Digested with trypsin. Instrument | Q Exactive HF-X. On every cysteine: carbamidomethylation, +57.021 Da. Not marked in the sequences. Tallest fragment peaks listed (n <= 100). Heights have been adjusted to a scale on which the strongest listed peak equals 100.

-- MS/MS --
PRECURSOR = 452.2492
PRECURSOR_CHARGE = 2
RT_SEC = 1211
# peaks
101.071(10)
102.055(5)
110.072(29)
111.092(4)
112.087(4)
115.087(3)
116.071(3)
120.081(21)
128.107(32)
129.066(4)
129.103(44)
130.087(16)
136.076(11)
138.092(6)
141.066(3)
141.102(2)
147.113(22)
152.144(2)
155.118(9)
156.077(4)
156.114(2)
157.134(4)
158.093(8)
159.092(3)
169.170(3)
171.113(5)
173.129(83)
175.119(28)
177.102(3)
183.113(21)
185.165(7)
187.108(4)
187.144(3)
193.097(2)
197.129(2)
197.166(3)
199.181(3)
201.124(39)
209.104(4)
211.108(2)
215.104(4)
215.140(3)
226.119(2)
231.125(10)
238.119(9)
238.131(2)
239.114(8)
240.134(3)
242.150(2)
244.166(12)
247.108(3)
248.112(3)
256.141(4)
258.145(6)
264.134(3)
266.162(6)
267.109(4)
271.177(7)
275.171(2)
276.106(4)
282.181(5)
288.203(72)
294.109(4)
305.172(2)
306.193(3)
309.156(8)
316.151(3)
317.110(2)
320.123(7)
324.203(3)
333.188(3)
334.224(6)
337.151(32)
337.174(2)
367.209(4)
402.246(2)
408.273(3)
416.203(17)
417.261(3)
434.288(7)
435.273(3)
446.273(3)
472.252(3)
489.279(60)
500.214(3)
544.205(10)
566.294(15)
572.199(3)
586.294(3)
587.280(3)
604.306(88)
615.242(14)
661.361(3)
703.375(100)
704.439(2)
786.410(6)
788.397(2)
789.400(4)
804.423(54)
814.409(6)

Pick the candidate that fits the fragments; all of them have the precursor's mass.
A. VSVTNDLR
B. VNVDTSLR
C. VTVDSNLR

C

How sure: 99%
Fragment assignments: 112.087 (imm R-NH3), 158.093 (y1-NH3), 173.129 (a2), 175.119 (y1), 183.113 (b2-H2O), 187.108 (internal VD-CO), 201.124 (b2), 215.104 (internal VD), 271.177 (y2-NH3), 282.181 (b3-H2O), 288.203 (y2), 316.151 (internal TVD), 317.110 (internal DSN), 402.246 (y3), 472.252 (y4-NH3), 489.279 (y4), 586.294 (y5-H2O), 587.280 (y5-NH3), 604.306 (y5), 703.375 (y6), 786.410 (y7-H2O), 804.423 (y7)